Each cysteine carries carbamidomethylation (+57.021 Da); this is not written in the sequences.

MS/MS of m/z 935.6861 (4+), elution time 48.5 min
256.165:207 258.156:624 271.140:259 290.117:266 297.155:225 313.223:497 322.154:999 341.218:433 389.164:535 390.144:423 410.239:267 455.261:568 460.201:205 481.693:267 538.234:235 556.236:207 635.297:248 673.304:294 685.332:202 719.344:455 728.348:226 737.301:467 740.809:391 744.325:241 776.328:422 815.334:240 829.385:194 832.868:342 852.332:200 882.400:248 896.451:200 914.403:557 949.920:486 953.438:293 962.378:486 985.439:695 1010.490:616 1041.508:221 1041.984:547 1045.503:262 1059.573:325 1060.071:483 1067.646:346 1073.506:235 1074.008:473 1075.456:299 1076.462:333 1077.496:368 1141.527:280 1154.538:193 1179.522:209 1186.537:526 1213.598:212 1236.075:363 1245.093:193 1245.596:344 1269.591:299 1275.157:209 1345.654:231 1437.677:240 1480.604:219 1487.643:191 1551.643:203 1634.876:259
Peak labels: 322.154 -> y2; 737.301 -> y5; 852.332 -> y6; 1179.522 -> y9; 1480.604 -> y12; 740.809 -> y12^2; 1551.643 -> y13; 776.328 -> y13^2; 832.868 -> y14^2; 914.403 -> y15^2; 949.920 -> y16^2; 985.439 -> y17^2; 1041.984 -> y18^2; 1077.496 -> y19^2; 1186.537 -> y21^2; 1236.075 -> y22^2; 341.218 -> b4; 455.261 -> b5; 896.451 -> b9; 1010.490 -> b10; 1141.527 -> b11; 1269.591 -> b12; 258.156 -> y2-CH4SO; 673.304 -> y5-CH4SO; 1487.643 -> y13-CH4SO; 744.325 -> y13-CH4SO^2; 882.400 -> y15-CH4SO^2; 953.438 -> y17-CH4SO^2; 1045.503 -> y19-CH4SO^2; 1154.538 -> y21-CH4SO^2; 1437.677 -> b14-H2O; 313.223 -> a4; 256.165 -> internal ALA; 271.140 -> internal GVN; 290.117 -> internal SMA; 556.236 -> internal PNTEN
Possible identities:
- AIGVNPNTENMQVSMALAAYLAGEDAQKDHYDM(+15.99)R	99%
Mods: oxidation on M33; Molecular formula: C157H247N45O55S3; Monoisotopic mass: 3738.7076 Da; Precursor error: +2.0 ppm; Intensity explained: 62%; From protein: Maltose/maltodextrin-binding protein (malX, A0AAQ2UA10); Taxon: Roseburia intestinalis; Measured neutral mass: 3738.715 Da; Order not shown by the fragments: A1-V4, P6-E9, S14-M15, G23-D25, A26-K28, H30-D32, M33-R34

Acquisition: Source species: Roseburia intestinalis L1-82. Sample conditions: strain: L1-82; genome: PRJNA30005; medium: YCFA with 0.5% glucose; time: mid-exponential phase. The peptides result from digestion with trypsin. MS/MS on Q Exactive, fragmentation by HCD.